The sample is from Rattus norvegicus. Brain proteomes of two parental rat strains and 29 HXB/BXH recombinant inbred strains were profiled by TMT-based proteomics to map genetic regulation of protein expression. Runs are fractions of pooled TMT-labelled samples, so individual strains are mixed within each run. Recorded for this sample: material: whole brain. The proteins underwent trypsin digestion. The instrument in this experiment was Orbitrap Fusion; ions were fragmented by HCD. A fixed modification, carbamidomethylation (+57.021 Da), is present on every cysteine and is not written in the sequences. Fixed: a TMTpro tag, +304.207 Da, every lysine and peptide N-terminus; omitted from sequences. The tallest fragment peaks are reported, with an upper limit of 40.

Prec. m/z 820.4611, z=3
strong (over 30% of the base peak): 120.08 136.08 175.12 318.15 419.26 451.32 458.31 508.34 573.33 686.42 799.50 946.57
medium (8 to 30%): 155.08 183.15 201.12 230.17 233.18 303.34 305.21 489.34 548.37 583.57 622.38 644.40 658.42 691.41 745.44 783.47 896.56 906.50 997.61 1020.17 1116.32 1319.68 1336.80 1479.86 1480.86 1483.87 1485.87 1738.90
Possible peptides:
1) NPGIIFIPGYLSNM[Oxidation]NGK | secure, 99%
PTMs: oxidation on M14
Elemental formula: C100[13C]14H181N23[15N]4O30S
Precursor error: +3.1 ppm
Matched intensity: 63%
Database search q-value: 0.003
Protein match: Palmitoyl-protein thioesterase ABHD10, mitochondrial (Abhd10, Q5I0K5)
Protein's organism: Rattus norvegicus
Precursor neutral mass: 2458.361 Da
Residues whose order the peaks leave open: P2-G3, I7-M14
Peak assignments: imm(F) (120.08), imm(Y) (136.08), internal PG (155.08), internal LS (201.12), intact tag (305.21), internal PGY (318.15), b1+ (419.26), y1+ (451.32), y2+ (508.34), b3+ (573.33), y3+ (622.38), a4+ (658.42), b4+ (686.42), b5+ (799.50), y6-CH4SO+ (906.50), b6+ (946.57)